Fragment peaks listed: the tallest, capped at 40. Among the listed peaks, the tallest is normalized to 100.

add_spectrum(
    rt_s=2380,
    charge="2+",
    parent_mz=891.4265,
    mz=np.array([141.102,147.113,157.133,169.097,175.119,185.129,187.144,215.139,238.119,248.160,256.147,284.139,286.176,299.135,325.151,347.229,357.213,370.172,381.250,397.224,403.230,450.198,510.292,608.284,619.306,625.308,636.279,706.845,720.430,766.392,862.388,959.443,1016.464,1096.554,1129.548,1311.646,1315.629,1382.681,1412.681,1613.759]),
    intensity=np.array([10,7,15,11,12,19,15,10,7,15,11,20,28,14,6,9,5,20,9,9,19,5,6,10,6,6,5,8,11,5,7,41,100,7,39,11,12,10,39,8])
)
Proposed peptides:
#1 APSNPWLGPGGETDVER (prob. 0.99)
Mods: none; Elemental formula: C77H116N22O27; Calculated monoisotopic mass: 1780.8380 Da; Backbone bonds with an ion: 10 of 16; Order not fixed by the main ion series: A1-P2, S3-N4, G10-E12, T13-D14, V15-E16
Ions assigned:
- 141.102: a2
- 169.097: b2
- 175.119: y1
- 238.119: b3-H2O
- 256.147: internal PW-CO
- 284.139: internal PW
- 299.135: internal PSN
- 370.172: b4
- 397.224: internal PWL
- 403.230: y3
- 450.198: b5-NH3
- 619.306: y5
- 636.279: b6-NH3
- 706.845: y13²⁺
- 766.392: b7
- 862.388: y8
- 959.443: y9
- 1016.464: y10
- 1129.548: y11
- 1315.629: y12
- 1412.681: y13
- 1613.759: y15
Probable second peptide in the scan: AITIASQTNC[+57.0215]PLYVTK, 2+, precursor 890.47. Ions: y1 147.113, b2 185.129, y2 248.160, b3 286.176, y3 347.229, y4 510.292, y6 720.430

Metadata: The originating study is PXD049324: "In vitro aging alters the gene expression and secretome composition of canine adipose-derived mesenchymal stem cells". The sample originates from Canis lupus familiaris. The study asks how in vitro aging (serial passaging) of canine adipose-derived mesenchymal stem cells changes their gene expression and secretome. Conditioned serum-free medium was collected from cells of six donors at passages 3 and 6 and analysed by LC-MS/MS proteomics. Conditions of this sample: strain: adipose-derived mesenchymal stem cells; material: secretome (conditioned culture medium); health: healthy donor; medium: serum-free DMEM low glucose, 48 h; extract: TCA/deoxycholate protein precipitation, trypsin digest. Cleaved with trypsin. Measurements were performed with Q Exactive Plus as the instrument.